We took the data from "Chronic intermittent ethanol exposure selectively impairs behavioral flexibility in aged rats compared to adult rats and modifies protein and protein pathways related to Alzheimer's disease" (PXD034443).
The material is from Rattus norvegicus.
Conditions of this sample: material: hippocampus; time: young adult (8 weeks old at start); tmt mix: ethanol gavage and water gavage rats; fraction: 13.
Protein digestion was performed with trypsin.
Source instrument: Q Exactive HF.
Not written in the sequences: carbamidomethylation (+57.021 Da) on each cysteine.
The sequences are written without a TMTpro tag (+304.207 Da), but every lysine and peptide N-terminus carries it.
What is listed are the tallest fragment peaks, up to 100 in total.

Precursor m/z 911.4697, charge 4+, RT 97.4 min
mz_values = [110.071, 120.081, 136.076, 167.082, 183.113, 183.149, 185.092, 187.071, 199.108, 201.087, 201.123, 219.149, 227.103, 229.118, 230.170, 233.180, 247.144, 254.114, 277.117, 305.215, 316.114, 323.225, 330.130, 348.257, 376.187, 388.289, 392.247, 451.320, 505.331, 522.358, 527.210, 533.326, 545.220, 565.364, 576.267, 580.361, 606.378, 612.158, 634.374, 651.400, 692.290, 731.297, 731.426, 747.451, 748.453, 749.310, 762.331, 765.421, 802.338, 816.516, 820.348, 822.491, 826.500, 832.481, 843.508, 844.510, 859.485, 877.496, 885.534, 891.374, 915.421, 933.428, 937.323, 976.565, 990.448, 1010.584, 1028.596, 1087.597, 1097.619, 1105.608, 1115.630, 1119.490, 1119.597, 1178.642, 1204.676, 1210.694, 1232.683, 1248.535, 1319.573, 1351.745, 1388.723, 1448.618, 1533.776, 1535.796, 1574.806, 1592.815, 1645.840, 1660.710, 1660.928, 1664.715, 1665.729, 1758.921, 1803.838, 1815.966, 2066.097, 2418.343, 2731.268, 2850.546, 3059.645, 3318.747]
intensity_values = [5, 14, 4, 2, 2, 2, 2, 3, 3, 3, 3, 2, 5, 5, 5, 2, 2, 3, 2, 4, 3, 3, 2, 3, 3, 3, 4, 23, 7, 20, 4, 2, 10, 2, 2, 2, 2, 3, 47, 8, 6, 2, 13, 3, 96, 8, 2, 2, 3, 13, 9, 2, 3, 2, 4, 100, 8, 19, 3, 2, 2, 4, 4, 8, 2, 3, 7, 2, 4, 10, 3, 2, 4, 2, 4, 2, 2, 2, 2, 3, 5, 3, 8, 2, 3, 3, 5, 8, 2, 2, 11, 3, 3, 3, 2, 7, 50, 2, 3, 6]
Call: SLEPLPSSGTDFGALGEEAEFVEVEPEAK
Reliability: 0.99
Also possible: none
Formula: C150[13C]14H254N32[15N]4O56; Precursor error: +0.3 ppm; Bond coverage: 19 of 28; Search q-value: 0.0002; Protein: Sorting and assembly machinery component 50 homolog (Samm50, Q6AXV4); Position in protein: 8-36; Neutral mass: 3641.850 Da
Assigned peaks: 451.320 -> y1, 522.358 -> y2, 651.400 -> y3, 748.453 -> y4, 877.496 -> y5, 976.565 -> y6, 1105.608 -> y7, 1204.676 -> y8, 1351.745 -> y9, 392.247 -> b1, 505.331 -> b2, 634.374 -> b3, 731.426 -> b4, 844.510 -> b5, 1028.596 -> b7, 1115.630 -> b8, 1388.723 -> b11, 1535.796 -> b12, 1592.815 -> b13, 859.485 -> y5-H2O, 1087.597 -> y7-H2O, 826.500 -> b5-H2O, 1010.584 -> b7-H2O, 1097.619 -> b8-H2O, 1574.806 -> b13-H2O, 1645.840 -> b14-H2O, 1758.921 -> b15-H2O, 606.378 -> a3, 816.516 -> a5, 167.082 -> PS-H2O internal, 185.092 -> PS internal, 187.071 -> GE internal, 199.108 -> EP-CO internal, 201.087 -> EA internal, 201.123 -> VE-CO internal, 219.149 -> FV-CO internal, 227.103 -> EP internal, 229.118 -> VE internal, 247.144 -> FV internal, 277.117 -> EF internal, 316.114 -> GEE internal, 330.130 -> EEA internal, 376.187 -> EFV internal, 545.220 -> PSSGTD internal, 120.081 -> Imm-F, 305.215 -> intact tag